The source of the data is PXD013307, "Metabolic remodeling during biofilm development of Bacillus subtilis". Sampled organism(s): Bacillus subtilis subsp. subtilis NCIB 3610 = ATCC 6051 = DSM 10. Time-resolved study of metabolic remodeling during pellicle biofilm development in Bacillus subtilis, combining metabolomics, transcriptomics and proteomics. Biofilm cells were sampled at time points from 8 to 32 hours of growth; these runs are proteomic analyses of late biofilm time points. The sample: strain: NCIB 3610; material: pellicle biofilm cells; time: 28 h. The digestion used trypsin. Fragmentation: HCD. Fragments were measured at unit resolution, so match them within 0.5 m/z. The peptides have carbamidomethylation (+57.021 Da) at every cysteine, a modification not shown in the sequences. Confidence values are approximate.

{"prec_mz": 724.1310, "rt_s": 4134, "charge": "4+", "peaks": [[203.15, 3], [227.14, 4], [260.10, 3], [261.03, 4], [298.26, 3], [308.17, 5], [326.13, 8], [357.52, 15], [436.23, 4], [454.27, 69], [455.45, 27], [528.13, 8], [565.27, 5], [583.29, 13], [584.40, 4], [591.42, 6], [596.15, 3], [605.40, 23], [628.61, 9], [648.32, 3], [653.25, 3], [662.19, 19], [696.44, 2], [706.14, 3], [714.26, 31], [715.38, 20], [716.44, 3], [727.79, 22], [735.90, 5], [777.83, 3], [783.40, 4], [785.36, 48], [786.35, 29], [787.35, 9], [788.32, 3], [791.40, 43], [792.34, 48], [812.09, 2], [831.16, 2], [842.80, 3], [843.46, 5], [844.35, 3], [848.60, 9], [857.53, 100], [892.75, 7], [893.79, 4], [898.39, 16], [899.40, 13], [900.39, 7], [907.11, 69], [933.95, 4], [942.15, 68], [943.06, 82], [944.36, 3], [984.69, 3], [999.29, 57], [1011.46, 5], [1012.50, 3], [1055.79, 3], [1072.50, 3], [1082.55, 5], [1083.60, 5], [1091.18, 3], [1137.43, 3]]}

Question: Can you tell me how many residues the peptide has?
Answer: It contains 26 residues.

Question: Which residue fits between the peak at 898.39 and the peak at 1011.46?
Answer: The distance between the peaks is 113.07, which fits the residue mass of leucine or isoleucine (L/I), 113.08.

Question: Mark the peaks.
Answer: 260.10 [y_2], 436.23 [y_4-18], 454.27 [y_4], 455.45 [y_4 isotope], 565.27 [y_5-18], 583.29 [y_5], 584.40 [y_5 isotope], 591.42 [y_11^2+], 605.40 [b_11^2+], 628.61 [b_17^3+], 662.19 [b_12^2+], 714.26 [y_6], 727.79 [b_13^2+], 785.36 [y_7], 791.40 [b_14^2+], 898.39 [y_8], 942.15 [b_17^2+], 1011.46 [y_9], 1012.50 [y_9 isotope], 1072.50 [b_10], 1082.55 [y_10]

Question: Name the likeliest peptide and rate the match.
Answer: SGALRDMVQNHIMQMVALLAMEPPIK 0.99

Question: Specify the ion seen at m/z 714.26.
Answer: The ion observed at m/z 714.26 is y_6. It represents the last 6 residues (MEPPIK), charge 1+.

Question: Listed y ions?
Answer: y2, y4, y5, y6, y7, y8, y9, y10 and y11.

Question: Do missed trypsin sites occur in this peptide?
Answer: 1; cleavage was missed after R5.